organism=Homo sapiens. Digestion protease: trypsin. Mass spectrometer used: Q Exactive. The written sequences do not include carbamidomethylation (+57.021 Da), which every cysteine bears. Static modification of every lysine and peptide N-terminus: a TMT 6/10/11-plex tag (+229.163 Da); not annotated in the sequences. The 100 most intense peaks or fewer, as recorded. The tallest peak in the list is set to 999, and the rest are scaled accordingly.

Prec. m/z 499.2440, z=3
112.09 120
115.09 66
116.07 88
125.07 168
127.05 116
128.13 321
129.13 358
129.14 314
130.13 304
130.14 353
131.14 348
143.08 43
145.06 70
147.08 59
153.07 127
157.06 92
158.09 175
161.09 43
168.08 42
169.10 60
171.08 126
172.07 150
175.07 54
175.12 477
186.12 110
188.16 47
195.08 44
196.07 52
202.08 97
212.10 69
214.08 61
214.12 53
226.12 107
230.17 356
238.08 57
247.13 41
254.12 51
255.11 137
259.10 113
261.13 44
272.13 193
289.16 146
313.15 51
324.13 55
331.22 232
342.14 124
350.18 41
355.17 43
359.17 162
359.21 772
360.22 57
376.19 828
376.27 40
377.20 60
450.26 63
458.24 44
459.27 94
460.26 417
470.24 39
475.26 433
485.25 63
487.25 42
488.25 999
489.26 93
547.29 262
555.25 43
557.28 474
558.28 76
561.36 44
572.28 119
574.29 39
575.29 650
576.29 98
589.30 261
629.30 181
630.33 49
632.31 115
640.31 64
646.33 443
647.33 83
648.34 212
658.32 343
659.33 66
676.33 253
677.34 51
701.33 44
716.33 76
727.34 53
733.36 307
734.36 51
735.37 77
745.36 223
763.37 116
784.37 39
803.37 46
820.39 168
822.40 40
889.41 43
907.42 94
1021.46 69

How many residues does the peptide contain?
It contains 12 residues.

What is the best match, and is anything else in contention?
1. EESTSSGNVSNR (confidence 99%)

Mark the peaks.
112.09 imm(R-17)
127.05 internal-SG-18
128.13 tag reporter
129.13 tag reporter
129.14 tag reporter
130.13 tag reporter
130.14 tag reporter
131.14 tag reporter
145.06 internal-SG
147.08 internal-SS-28
157.06 internal-SS-18
158.09 y1-17
172.07 internal-GN
175.07 internal-SS
175.12 y1
186.12 internal-NV-28
202.08 internal-SN
214.12 internal-NV
230.17 intact tag
259.10 internal-SGN
272.13 y2-17
289.16 y2
331.22 a1
359.17 y3-17
359.21 b1
360.22 b1 13C
376.19 y3
377.20 y3 13C
458.24 y4-17
460.26 a2
470.24 b2-18
475.26 y4
488.25 b2
489.26 b2 13C
547.29 a3
557.28 b3-18
558.28 b3-18 13C
572.28 y5-17
575.29 b3
576.29 b3 13C
589.30 y5
629.30 y6-17
646.33 y6
647.33 y6 13C
648.34 a4
658.32 b4-18
659.33 b4-18 13C
676.33 b4
677.34 b4 13C
716.33 y7-17
733.36 y7
734.36 y7 13C
735.37 a5
745.36 b5-18
763.37 b5
803.37 y8-17
820.39 y8
889.41 b7-18
907.42 b7
1021.46 b8